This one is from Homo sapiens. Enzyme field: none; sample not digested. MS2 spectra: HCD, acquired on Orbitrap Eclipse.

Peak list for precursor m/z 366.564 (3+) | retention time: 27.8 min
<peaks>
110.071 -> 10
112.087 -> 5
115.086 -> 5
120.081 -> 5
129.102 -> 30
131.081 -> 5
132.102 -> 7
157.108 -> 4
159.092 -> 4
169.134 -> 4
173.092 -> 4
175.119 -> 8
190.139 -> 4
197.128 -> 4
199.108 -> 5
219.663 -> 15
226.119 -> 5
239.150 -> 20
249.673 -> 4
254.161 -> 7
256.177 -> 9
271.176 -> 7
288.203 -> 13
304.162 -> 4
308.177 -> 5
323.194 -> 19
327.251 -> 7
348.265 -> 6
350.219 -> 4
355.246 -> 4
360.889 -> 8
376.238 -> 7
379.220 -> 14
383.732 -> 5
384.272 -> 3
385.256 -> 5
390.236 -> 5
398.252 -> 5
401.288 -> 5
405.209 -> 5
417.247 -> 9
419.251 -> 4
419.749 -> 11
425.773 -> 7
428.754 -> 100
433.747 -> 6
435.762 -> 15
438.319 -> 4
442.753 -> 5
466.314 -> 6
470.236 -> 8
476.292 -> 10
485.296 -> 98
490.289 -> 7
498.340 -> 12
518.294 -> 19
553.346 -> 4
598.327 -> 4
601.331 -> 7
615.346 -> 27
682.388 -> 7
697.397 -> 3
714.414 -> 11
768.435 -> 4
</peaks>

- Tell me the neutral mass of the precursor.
  By the relation M = (m/z − 1.00728) × 3, M is 1096.670 Da.

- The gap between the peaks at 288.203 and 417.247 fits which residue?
  Delta = 129.044; match: glutamate (E) (residue mass 129.043).

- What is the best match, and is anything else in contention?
  KVRVPTERL (prob. 99%)

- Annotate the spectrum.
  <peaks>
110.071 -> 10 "unassigned"
112.087 -> 5 "immonium R-NH3"
115.086 -> 5 "unassigned"
120.081 -> 5 "unassigned"
129.102 -> 30 "unassigned"
131.081 -> 5 "unassigned"
132.102 -> 7 "y1"
157.108 -> 4 "unassigned"
159.092 -> 4 "unassigned"
169.134 -> 4 "unassigned"
173.092 -> 4 "unassigned"
175.119 -> 8 "unassigned"
190.139 -> 4 "unassigned"
197.128 -> 4 "unassigned"
199.108 -> 5 "unassigned"
219.663 -> 15 "unassigned"
226.119 -> 5 "unassigned"
239.150 -> 20 "unassigned"
249.673 -> 4 "unassigned"
254.161 -> 7 "unassigned"
256.177 -> 9 "unassigned"
271.176 -> 7 "y2-NH3"
288.203 -> 13 "y2"
304.162 -> 4 "unassigned"
308.177 -> 5 "y5++"
323.194 -> 19 "unassigned"
327.251 -> 7 "unassigned"
348.265 -> 6 "unassigned"
350.219 -> 4 "unassigned"
355.246 -> 4 "int. VRV"
360.889 -> 8 "parent-NH3+++"
376.238 -> 7 "unassigned"
379.220 -> 14 "unassigned"
383.732 -> 5 "unassigned"
384.272 -> 3 "b3"
385.256 -> 5 "unassigned"
390.236 -> 5 "unassigned"
398.252 -> 5 "unassigned"
401.288 -> 5 "unassigned"
405.209 -> 5 "unassigned"
417.247 -> 9 "y3"
419.251 -> 4 "unassigned"
419.749 -> 11 "unassigned"
425.773 -> 7 "unassigned"
428.754 -> 100 "unassigned"
433.747 -> 6 "unassigned"
435.762 -> 15 "y7++"
438.319 -> 4 "unassigned"
442.753 -> 5 "unassigned"
466.314 -> 6 "b4-NH3"
470.236 -> 8 "unassigned"
476.292 -> 10 "y8-H2O++"
485.296 -> 98 "y8++"
490.289 -> 7 "unassigned"
498.340 -> 12 "unassigned"
518.294 -> 19 "y4"
553.346 -> 4 "unassigned"
598.327 -> 4 "unassigned"
601.331 -> 7 "unassigned"
615.346 -> 27 "y5"
682.388 -> 7 "unassigned"
697.397 -> 3 "unassigned"
714.414 -> 11 "y6"
768.435 -> 4 "unassigned"
</peaks>

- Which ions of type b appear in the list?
  b3.

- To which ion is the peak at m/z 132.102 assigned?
  What appears at m/z 132.102 is y1, namely the last residue (L), charge 1+.

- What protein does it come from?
  Phosphatidylinositol 3,4,5-trisphosphate 5-phosphatase 2 (INPPL1, O15357), residues 871 to 879.

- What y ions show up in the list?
  y1, y2, y3, y4, y5, y6, y7 and y8.